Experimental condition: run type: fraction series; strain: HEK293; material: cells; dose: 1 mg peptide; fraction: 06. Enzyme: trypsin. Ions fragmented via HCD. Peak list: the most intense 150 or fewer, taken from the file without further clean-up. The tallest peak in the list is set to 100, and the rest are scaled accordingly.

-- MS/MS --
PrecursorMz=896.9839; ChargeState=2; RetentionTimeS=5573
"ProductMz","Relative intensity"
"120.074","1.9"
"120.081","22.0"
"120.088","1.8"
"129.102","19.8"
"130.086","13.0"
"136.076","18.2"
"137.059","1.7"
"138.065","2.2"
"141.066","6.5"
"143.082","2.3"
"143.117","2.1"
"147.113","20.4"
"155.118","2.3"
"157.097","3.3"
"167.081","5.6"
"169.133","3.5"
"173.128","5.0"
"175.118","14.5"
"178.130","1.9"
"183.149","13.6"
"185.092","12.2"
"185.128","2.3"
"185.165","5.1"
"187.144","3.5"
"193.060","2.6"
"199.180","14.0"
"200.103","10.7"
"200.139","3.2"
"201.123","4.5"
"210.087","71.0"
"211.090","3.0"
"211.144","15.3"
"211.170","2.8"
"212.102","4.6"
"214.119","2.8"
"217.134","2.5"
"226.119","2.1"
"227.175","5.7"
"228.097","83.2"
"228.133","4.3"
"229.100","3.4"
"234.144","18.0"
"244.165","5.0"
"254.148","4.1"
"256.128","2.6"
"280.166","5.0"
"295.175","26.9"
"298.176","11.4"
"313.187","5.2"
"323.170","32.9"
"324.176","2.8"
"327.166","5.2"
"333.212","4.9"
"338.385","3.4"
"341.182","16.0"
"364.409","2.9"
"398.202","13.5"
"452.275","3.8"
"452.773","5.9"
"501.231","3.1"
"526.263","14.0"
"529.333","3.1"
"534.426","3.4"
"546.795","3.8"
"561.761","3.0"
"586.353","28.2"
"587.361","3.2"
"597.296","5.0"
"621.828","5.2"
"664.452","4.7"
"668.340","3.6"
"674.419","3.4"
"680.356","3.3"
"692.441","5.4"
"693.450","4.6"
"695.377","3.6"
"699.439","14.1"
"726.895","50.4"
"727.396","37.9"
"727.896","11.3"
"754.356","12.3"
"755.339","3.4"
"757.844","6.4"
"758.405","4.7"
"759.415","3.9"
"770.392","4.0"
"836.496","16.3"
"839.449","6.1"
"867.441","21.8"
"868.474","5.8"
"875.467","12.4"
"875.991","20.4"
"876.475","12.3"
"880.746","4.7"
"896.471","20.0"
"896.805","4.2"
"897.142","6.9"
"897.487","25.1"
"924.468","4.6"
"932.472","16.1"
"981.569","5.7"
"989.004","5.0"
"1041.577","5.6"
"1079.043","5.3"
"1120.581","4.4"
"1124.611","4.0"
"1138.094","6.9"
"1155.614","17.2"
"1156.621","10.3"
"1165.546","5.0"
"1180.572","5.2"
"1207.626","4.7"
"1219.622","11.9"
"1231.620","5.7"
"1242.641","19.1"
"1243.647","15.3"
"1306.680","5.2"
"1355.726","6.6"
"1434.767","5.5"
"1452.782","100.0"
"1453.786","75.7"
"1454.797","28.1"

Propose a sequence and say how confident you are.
{"[Carbamyl]-PSLPLSSTMHLGPVVSK": "confident"}

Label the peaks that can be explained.
129.102,y(1)-H2O
130.086,y(1)-NH3
141.066,b(1)
147.113,y(1)
173.128,internal SL-CO
183.149,internal LP-CO
200.103,a(2)
201.123,internal SL
210.087,b(2)-H2O
211.090,b(2)-H2O isotope
211.144,internal LP
228.097,b(2)
229.100,b(2) isotope
234.144,y(2)
254.148,internal GPV
280.166,internal SLP-H2O
298.176,internal SLP
313.187,a(3)
323.170,b(3)-H2O
324.176,b(3)-H2O isotope
333.212,y(3)
341.182,b(3)
529.333,y(5)
586.353,y(6)
587.361,y(6) isotope
621.828,y(12)++
699.439,y(7)
726.895,y(14)++
727.396,y(14)++ isotope
727.896,y(14)++ 2nd isotope
836.496,y(8)
1155.614,y(11)
1156.621,y(11) isotope
1242.641,y(12)
1243.647,y(12) isotope
1355.726,y(13)
1434.767,y(14)-H2O
1452.782,y(14)
1453.786,y(14) isotope
1454.797,y(14) 2nd isotope